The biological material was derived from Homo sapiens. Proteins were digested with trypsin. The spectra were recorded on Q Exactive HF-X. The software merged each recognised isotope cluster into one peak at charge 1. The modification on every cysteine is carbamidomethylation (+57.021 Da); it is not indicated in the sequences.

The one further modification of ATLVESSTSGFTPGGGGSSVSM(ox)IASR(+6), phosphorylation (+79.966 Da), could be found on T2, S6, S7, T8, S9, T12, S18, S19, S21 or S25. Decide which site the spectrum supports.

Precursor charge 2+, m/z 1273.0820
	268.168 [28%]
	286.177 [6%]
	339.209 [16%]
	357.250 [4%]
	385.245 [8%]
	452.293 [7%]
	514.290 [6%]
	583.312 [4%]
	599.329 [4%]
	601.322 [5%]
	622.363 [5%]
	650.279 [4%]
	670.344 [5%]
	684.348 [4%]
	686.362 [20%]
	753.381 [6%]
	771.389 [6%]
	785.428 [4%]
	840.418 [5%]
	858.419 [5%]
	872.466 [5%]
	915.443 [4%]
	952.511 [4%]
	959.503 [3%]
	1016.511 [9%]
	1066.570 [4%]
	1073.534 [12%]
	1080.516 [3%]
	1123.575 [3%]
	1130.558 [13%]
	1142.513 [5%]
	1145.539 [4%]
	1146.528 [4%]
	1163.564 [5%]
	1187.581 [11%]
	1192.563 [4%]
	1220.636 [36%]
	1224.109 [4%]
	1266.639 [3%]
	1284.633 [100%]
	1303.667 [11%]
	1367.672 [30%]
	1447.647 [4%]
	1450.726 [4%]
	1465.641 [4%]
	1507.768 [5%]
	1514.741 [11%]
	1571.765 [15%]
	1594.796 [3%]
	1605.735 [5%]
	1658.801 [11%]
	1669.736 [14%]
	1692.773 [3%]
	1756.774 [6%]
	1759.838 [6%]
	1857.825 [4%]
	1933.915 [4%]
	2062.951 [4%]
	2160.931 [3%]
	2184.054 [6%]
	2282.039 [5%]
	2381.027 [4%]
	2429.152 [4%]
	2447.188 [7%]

The site is T12, and the peptide is written ATLVESSTSGFT(ph)PGGGGSSVSM(ox)IASR(+6). T12, not S9, is consistent with b11 at 1080.516, y15 at 1465.641 and y17 at 1669.736. The site that agrees with y15 at 1465.641, y17 at 1669.736 and y18 at 1756.774 is T12 and not T8. A modification at T12 accounts for y15 at 1465.641, y17 at 1669.736 and y18 at 1756.774, whereas one at S7 does not.

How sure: secure
Fragment ions:
y2: 268.17
b3: 286.18
y3: 339.21
a4: 357.25
b4: 385.25
y4: 452.29
b5: 514.29
b6-H2O: 583.31
y5: 599.33
b6: 601.32
y6-CH4SO: 622.36
b7-H2O: 670.34
y15-H3PO4^2: 684.35
y6: 686.36
b8-H2O: 771.39
y7: 785.43
b9-H2O: 858.42
y8: 872.47
b10-H2O: 915.44
y10-CH4SO: 952.51
y9: 959.50
y10: 1016.51
y11: 1073.53
b11: 1080.52
y13-CH4SO: 1123.58
y12: 1130.56
b12-H3PO4: 1163.56
y13: 1187.58
y14-CH4SO: 1220.64
p-H3PO4^2: 1224.11
y14-H2O: 1266.64
y14: 1284.63
y15-H3PO4: 1367.67
y15-H2O: 1447.65
y15: 1465.64
y16-H3PO4: 1514.74
y17-H3PO4: 1571.77
y17-CH4SO: 1605.74
y18-H3PO4: 1658.80
y17: 1669.74
y18-CH4SO: 1692.77
y18: 1756.77
y19-H3PO4: 1759.84
y19: 1857.83
y21-H3PO4: 1933.92
y22-H3PO4: 2062.95
y22: 2160.93